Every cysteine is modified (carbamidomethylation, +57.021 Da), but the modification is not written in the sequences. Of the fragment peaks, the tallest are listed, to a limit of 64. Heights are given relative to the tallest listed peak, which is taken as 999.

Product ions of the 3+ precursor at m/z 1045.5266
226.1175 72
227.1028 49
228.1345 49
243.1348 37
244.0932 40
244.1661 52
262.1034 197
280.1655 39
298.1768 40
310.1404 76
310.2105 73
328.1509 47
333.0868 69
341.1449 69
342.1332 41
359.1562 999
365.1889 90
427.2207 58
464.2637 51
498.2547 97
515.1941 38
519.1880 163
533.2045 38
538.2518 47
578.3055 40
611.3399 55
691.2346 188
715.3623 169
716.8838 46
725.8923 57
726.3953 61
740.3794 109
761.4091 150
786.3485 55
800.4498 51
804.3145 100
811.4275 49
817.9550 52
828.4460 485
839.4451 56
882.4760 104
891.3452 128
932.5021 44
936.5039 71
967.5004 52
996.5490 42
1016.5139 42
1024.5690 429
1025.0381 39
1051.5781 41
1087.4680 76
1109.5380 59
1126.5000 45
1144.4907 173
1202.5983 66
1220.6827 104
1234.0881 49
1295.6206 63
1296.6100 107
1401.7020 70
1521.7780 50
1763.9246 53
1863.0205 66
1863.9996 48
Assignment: NIHVNHIPVPVTEALEVQGPVSLN(deam)GCPDQ
Estimated confidence: almost certain
Formula: C136H216N38O45S | Mass error: +2.5 ppm | Matched intensity: 76% | From protein: Laminin subunit alpha-3 (LAMA3, Q16787) | Protein positions: 3305-3333 | Organism: Homo sapiens | Stretches of unproven order: N1-I2, P8-V9, P10-V11, T12-E13, P20-V21, N24-G25, D28-Q29
Assignments: b2 228.13; int LE 243.13; y2-H2O 244.09; y2 262.10; int PVT-H2O 280.17; int PVT 298.18; int IPV 310.21; int N(deam)GC 333.09; y3-H2O 341.14; y3-NH3 342.13; y3 359.16; b3 365.19; int PVTE 427.22; b4 464.26; int PVTEA 498.25; y4 519.19; b5 578.31; int PVTEAL 611.34; y6 691.23; b6 715.36; b13-H2O++ 716.88; b13++ 725.89; b13++ M+1 726.40; b14++ 761.41; a7 800.45; y7 804.31; b7-NH3 811.43; b15++ 817.96; b7 828.45; b16++ 882.48; y8 891.35; b9 1024.57; y10 1087.47; y11-H2O 1126.50; y11 1144.49; b11 1220.68; b16 1763.92; b17 1863.02

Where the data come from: organism=Homo sapiens. Sample conditions: material: cell line; strain: OVSAHO. The peptide ions were fragmented by HCD.